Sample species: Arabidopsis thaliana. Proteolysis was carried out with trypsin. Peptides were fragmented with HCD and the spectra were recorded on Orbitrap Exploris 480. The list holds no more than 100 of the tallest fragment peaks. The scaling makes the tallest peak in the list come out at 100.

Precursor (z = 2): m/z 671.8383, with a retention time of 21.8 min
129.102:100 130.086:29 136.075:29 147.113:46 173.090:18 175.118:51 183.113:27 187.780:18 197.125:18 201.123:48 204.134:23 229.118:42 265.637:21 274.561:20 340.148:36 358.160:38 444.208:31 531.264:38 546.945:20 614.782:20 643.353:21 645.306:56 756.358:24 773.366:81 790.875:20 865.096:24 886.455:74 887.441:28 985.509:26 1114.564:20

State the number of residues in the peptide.
12 residues in total.

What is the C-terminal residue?
It is arginine (R).

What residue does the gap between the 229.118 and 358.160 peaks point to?
The residue matching the gap of 129.042 is glutamate (E), residue mass 129.043.

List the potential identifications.
EVEVLQNGGNQR
Confidence: very strong

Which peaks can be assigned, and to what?
y1 175.118, y5 531.264, y6 645.306, y7 773.366, y8 886.455, y9 985.509, y10 1114.564, b2 229.118, b3 358.160, b3-18 340.148, a2 201.123

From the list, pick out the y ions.
y1, y5, y6, y7, y8, y9 and y10.

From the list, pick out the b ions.
b2 and b3.

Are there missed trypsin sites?
None.

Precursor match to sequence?
theoretical_mz=671.8391; error=-1.2 ppm.